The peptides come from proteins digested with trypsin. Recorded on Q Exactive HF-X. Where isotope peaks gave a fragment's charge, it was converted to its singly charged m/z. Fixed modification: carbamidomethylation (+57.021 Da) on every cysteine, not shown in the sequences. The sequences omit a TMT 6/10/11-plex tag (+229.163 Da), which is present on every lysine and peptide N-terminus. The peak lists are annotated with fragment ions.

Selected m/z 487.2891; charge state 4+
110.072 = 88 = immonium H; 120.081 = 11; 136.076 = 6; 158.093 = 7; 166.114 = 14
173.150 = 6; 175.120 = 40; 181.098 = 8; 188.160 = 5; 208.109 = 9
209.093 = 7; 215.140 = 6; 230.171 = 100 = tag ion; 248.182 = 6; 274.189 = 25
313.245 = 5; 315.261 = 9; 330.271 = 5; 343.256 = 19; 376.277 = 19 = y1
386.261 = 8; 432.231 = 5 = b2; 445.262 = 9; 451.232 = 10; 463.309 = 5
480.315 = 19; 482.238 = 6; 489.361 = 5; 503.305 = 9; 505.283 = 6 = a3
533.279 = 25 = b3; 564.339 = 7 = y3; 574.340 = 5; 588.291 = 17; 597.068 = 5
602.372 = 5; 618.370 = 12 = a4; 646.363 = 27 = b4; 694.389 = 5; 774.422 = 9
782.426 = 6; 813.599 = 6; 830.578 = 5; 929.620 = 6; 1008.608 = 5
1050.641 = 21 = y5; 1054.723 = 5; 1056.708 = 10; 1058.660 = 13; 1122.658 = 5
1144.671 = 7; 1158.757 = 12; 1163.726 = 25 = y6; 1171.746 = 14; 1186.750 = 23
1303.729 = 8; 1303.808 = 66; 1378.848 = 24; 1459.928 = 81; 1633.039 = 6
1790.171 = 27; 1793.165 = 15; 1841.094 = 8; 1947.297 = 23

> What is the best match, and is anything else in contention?
- DSTLHLKEGMK, 99%

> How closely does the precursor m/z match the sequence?
A theoretical m/z of 487.2892 puts the error at -0.1 ppm.

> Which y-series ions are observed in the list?
y1, y3, y5 and y6.